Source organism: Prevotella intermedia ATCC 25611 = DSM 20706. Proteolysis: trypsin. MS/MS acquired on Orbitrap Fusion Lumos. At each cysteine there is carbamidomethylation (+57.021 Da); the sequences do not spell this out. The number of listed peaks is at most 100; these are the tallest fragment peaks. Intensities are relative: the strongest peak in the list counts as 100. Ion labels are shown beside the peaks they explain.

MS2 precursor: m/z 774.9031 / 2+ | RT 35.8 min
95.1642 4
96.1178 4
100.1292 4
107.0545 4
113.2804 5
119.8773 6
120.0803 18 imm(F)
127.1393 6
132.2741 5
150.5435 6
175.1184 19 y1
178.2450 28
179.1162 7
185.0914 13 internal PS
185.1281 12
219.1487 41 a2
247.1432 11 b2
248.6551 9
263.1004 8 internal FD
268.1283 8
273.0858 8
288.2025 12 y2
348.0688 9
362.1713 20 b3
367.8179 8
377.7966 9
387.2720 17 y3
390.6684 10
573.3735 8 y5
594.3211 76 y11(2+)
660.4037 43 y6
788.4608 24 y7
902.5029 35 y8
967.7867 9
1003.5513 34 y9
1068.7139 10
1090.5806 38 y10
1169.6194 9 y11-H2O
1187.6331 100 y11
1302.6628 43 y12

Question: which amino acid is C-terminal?
Arginine [R].

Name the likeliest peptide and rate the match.
VFDPSTNQSSVVIR (confidence 99%)

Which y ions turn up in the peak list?
y1, y2, y3, y5, y6, y7, y8, y9, y10, y11 and y12.

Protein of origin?
Threonine/serine exporter-like N-terminal domain-containing protein (CTM58_07735, A0A2M8TVL7), residues 62 to 75 (other genes whose proteins hold it: 10).

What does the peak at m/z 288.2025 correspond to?
m/z 288.2025 represents y2, namely the last 2 residues (IR), charge 1+.